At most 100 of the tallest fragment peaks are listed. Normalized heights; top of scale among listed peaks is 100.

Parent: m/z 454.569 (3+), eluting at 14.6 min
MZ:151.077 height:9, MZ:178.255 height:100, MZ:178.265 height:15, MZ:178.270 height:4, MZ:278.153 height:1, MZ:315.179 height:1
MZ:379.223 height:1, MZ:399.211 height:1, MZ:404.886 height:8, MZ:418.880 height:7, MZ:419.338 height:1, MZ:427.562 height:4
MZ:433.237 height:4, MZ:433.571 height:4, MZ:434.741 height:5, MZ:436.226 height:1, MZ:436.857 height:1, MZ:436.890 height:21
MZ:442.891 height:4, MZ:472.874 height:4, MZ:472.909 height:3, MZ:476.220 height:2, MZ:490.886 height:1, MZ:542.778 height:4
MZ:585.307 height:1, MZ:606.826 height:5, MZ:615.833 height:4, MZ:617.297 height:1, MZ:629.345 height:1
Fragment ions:
y2+ +KM: 278.153
y5+ +LTH: 629.345
y5++: 315.179
y6++ +K: 379.223
y10++: 617.297
b4+: 476.220
b9++: 542.778
b10++ +K: 606.826
y7-H2O++: 434.741
y10-CH4SO++: 585.307
precursor-CH4SO+++: 433.237
precursor-CH4SO+++ isotope: 433.571
First choice: KM[Oxidation]AEEKLTHKM [probable]
Modified residues: oxidation on M2; Elemental formula: C57H100N16O18S2; Theoretical neutral mass: 1360.6843 Da; Intensity explained: 14%; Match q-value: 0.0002; Protein match: Stathmin (STMN1, P16949); Protein positions: 95-105; Organism: Homo sapiens; Order not shown by the fragments: M2-E4, L7-H9

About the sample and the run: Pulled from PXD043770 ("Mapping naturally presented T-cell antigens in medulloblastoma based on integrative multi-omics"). organism=Homo sapiens. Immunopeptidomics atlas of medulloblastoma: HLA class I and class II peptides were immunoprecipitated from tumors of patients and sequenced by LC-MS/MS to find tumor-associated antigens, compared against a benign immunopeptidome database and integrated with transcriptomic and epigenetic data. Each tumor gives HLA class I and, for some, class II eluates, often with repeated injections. Sample details: material: brain tumor tissue; clinical group: medulloblastoma; extract: HLA class I immunoprecipitation (W6/32). The spectra come from peptides that were not subjected to protease digestion. For these measurements the instrument was Orbitrap Fusion Lumos and fragmentation was done by CID.